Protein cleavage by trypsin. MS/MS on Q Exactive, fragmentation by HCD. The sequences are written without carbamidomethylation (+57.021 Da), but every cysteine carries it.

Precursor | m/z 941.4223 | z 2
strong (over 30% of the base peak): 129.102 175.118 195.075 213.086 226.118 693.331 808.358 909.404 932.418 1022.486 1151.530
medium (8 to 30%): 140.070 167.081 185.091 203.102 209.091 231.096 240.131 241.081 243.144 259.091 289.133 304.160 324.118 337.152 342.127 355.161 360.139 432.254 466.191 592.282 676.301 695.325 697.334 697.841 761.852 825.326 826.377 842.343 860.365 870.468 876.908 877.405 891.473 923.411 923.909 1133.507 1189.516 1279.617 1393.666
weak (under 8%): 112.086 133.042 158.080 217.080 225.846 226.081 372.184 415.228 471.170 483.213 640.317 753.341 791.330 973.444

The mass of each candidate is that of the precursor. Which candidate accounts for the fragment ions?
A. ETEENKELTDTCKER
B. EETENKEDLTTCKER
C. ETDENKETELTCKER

Answer: A

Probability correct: 99%
Assigned peaks: R-17 immonium 112.086; C(cam) immonium 133.042; y(1) 175.118; a(2) 203.102; b(2)-18 213.086; int TD 217.080; b(2) 231.096; int EE-18 241.081; int NK 243.144; int EE 259.091; int CK 289.133; y(2) 304.160; b(3)-18 342.127; b(3) 360.139; int ENK 372.184; y(3)-17 415.228; y(3) 432.254; b(4)-18 471.170; y(4) 592.282; y(10)(2+) 640.317; y(5)-17 676.301; y(5) 693.331; y(11)(2+) 697.334; y(11)(2+)+i 697.841; y(12)-17(2+) 753.341; y(12)(2+) 761.852; y(6)-17 791.330; y(6) 808.358; y(13)(2+) 826.377; b(7)-18 842.343; b(7) 860.365; y(14)(2+) 876.908; y(14)(2+)+i 877.405; y(7) 909.404; prec-18(2+) 932.418; b(8) 973.444; y(8) 1022.486; y(9) 1151.530; b(10) 1189.516; y(10) 1279.617; y(11) 1393.666